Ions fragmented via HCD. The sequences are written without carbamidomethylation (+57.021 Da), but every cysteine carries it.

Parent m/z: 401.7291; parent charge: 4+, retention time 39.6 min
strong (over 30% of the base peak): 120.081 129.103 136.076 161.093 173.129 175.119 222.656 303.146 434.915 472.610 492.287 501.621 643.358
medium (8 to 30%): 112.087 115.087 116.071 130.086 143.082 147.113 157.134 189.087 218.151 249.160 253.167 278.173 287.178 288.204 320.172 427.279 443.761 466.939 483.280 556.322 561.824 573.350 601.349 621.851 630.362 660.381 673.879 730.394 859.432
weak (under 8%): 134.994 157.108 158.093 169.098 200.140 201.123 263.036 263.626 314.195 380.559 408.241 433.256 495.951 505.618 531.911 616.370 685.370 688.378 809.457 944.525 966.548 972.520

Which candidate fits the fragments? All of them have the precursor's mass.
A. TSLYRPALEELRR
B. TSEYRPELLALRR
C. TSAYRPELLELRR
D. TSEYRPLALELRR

A
Looking at matched b and y ions, we get 12 for A, 5 for B, 7 for C and 7 for D.

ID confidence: 99%
Peak annotations: 112.087: imm R-NH3; 136.076: imm Y; 157.108: y1-H2O; 158.093: y1-NH3; 161.093: a2; 169.098: int PA; 173.129: int SL-CO; 175.119: y1; 189.087: b2; 201.123: int SL; 222.656: y3++; 278.173: y4-H2O++; 287.178: y4++; 314.195: y2-NH3; 320.172: int YR; 380.559: y9+++; 408.241: y6++; 427.279: y3-NH3; 433.256: int LYR; 434.915: y10+++; 443.761: y7++; 472.610: y11+++; 483.280: y8-H2O++; 492.287: y8++; 501.621: y12+++; 556.322: y4-NH3; 561.824: y9-NH3++; 573.350: y4; 643.358: y10-NH3++; 685.370: y5-NH3; 966.548: y8-NH3